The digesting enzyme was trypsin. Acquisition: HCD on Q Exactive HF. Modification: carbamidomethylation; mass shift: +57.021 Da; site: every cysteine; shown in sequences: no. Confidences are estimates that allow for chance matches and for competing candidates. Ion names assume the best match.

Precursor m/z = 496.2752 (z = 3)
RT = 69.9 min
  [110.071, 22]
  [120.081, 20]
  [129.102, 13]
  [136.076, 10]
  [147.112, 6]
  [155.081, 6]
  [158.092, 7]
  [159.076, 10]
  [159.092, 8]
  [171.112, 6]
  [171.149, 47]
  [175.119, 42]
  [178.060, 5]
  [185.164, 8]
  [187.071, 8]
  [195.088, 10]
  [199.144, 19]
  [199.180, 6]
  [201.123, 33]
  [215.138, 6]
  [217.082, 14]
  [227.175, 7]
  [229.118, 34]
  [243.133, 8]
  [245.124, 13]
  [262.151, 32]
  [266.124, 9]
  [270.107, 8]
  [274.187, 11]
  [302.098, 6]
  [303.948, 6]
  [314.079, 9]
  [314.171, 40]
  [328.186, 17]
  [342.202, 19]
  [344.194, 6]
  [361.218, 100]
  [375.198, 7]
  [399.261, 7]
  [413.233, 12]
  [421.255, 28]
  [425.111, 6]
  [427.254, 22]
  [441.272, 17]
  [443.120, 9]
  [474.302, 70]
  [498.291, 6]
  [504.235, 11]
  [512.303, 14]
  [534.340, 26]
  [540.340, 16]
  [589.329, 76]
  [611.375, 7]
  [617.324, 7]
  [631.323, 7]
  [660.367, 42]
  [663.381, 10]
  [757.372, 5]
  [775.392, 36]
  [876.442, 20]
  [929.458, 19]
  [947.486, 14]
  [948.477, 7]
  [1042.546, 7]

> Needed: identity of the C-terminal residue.
Arginine (R).

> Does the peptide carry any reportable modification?
No, none to report.

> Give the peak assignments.
y1: 175.119
y2: 262.151
y3: 361.218
y4: 474.302
y5: 589.329
y6: 660.367
y7: 775.392
y8: 876.442
y9: 947.486
b2: 199.144
b3: 314.171
b4: 427.254
b5: 540.340
b6: 611.375
y1-NH3: 158.092
y2-NH3: 245.124
y3-NH3: 344.194
y9-H2O: 929.458
y10-H2O: 1042.546
a2: 171.149
a4: 399.261
int DA-CO: 159.076
int DA: 187.071
int LL-CO: 199.180
int DL-CO: 201.123
int TD: 217.082
int LL: 227.175
int DL: 229.118
int DAD: 302.098
int VDL: 328.186
int DLL: 342.202
int VDLL: 441.272

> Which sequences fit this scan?
VVDLLATDADIVSR
Reliability: 0.99
Other possibilities: none found

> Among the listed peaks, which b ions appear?
b2, b3, b4, b5 and b6.

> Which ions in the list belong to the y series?
y1, y2, y3, y4, y5, y6, y7, y8 and y9.

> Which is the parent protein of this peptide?
Adenylosuccinate synthetase isozyme 1 (Adss1, P28650), residues 49 to 62.